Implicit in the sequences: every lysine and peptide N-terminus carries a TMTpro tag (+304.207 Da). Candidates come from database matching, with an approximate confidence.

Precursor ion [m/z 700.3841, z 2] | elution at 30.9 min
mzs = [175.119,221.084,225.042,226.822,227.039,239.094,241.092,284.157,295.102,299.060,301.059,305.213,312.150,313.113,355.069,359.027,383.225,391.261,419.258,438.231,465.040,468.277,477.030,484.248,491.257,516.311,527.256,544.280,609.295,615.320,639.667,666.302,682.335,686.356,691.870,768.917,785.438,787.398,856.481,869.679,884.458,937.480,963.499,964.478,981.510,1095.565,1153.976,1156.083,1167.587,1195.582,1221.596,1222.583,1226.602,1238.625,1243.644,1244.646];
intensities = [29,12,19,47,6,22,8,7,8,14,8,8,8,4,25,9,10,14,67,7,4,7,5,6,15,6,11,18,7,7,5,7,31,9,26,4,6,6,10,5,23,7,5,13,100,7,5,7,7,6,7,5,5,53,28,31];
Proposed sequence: NPPTAAPGNTR
Posterior probability: 0.99
Elemental formula: C53[13C]7H99N17[15N]2O19
Error: -0.3 ppm
Matched intensity: 46%
Backbone bonds with an ion: 7 of 10
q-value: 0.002
Fragment ions:
175.12: y1
544.28: y5
615.32: y6
686.36: y7
787.40: y8
884.46: y9
981.51: y10
491.26: y10^2
419.26: b1
516.31: b2
785.44: b5
856.48: b6
527.26: y5-NH3
963.50: y10-H2O
964.48: y10-NH3
391.26: a1
691.87: p-NH3^2
438.23: PPTAA internal
305.21: whole tag

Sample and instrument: Digested with trypsin. The instrument in this experiment was Orbitrap Fusion Lumos.